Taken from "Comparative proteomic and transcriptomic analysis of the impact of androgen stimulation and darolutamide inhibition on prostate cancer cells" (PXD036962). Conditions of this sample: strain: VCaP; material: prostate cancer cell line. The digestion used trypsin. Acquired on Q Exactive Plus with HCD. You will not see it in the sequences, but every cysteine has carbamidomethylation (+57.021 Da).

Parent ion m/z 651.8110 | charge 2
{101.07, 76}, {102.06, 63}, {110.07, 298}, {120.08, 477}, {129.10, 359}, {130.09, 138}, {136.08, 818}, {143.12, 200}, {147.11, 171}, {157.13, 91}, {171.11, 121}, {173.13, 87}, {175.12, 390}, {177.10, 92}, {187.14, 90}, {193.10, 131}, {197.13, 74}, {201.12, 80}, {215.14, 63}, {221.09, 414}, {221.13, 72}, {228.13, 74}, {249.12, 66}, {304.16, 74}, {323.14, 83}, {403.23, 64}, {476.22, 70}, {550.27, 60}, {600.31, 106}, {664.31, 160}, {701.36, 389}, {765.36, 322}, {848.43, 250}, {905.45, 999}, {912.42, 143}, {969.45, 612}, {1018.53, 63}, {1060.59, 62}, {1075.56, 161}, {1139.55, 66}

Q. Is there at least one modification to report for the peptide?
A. Yes. Reportable: oxidation on M8.

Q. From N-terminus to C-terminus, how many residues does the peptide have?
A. Residues: 11.

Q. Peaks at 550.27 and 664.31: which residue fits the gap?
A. The distance between the peaks is 114.04, which fits the residue mass of asparagine (N), 114.04.

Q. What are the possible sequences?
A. YGIGFTNM[Oxidation]VER (confident)

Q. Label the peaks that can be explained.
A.
  175.12 y1
  304.16 y2
  403.23 y3
  550.27 y4
  664.31 y5
  765.36 y6
  912.42 y7
  969.45 y8
  1139.55 y10
  221.09 b2
  600.31 y5-CH4SO
  701.36 y6-CH4SO
  848.43 y7-CH4SO
  905.45 y8-CH4SO
  476.22 y8-H2O(2+)
  1018.53 y9-CH4SO
  1075.56 y10-CH4SO
  193.10 a2
  143.12 internal GI-CO
  171.11 internal GI
  228.13 internal GIG
  249.12 internal FT
  102.06 E immonium
  120.08 F immonium
  136.08 Y immonium